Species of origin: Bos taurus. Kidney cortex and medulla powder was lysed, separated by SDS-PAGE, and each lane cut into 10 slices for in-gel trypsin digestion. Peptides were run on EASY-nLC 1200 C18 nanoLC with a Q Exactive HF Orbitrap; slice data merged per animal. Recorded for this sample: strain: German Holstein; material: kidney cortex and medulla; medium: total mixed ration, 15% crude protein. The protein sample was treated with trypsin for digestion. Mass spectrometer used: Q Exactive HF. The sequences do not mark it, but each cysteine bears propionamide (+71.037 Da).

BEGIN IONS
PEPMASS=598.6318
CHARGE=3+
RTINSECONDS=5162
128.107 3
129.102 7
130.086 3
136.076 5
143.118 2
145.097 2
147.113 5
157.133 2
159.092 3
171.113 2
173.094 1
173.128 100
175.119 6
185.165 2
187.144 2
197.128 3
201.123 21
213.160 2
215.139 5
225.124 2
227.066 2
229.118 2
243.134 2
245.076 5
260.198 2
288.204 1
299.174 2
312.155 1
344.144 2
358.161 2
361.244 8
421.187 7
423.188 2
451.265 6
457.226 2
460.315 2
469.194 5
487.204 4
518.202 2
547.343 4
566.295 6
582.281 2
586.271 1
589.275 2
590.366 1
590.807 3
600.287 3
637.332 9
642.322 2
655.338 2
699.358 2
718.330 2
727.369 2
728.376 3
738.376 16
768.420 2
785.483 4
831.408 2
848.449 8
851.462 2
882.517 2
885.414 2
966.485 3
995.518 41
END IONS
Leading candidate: EIEDIVEDITADYIR 0.99
PTMs: none
Elemental formula: C78H124N18O30
Monoisotopic mass: 1792.8731 Da
Mass error: +0.3 ppm
Share of listed intensity explained: 24%
Bonds covered: 12 of 14
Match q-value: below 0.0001
From protein: IQ motif containing GTPase activating protein 2 (IQGAP2, A0AAA9TLU6)
Neutral mass: 1792.874 Da
Ions assigned: immonium Y (136.08); y1 (175.12); a2 (215.14); b2-H2O (225.12); b2 (243.13); y2 (288.20); VED internal (344.14); IED internal (358.16); y3 (451.27); EDIV internal (457.23); b4-H2O (469.19); b4 (487.20); y4 (566.30); b5-H2O (582.28); b5 (600.29); y5 (637.33); b6 (699.36); y6 (738.38); y7 (851.46); y8 (966.49)